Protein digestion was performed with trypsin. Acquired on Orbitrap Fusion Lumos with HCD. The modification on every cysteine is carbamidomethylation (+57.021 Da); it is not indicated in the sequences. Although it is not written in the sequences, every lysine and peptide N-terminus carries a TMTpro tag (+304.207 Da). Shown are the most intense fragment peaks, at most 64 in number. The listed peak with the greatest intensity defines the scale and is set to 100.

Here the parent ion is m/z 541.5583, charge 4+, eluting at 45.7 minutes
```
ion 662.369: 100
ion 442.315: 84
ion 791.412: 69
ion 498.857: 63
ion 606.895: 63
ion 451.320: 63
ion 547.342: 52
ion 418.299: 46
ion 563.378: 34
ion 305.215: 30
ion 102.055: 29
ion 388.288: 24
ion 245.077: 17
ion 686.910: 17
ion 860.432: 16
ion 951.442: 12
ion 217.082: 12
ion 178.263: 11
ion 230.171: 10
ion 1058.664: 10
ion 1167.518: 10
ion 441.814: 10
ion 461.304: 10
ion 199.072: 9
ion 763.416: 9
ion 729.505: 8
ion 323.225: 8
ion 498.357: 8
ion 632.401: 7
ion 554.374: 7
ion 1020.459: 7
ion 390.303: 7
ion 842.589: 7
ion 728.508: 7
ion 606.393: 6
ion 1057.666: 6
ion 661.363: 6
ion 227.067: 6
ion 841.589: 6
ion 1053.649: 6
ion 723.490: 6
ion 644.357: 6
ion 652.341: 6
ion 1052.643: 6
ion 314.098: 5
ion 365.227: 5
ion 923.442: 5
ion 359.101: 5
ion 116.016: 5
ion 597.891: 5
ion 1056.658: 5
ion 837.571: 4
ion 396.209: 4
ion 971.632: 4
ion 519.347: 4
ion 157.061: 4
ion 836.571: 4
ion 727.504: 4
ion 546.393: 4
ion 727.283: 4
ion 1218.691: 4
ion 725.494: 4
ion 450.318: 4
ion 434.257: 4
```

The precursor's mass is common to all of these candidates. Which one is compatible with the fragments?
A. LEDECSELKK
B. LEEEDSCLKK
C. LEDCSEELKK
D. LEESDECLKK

Answer: A
In terms of matched b and y ions, the counts are 12 for A, 6 for B, 8 for C and 7 for D.

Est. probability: 99%
What each peak is:
b3	662.369
y2^2	442.315
b4	791.412
y3^2	498.857
y5^2	606.895
y1	451.320
b2	547.342
b1	418.299
y4^2	563.378
intact tag	305.215
immonium E	102.055
int ED	245.077
y6^2	686.910
b5	951.442
int SE	217.082
b7	1167.518
int SE-H2O	199.072
a4	763.416
y4-H2O^2	554.374
b6-H2O	1020.459
a1	390.303
int ED-H2O	227.067
b3-H2O	644.357
a5	923.442
y5-H2O^2	597.891
a2	519.347
int LK	546.393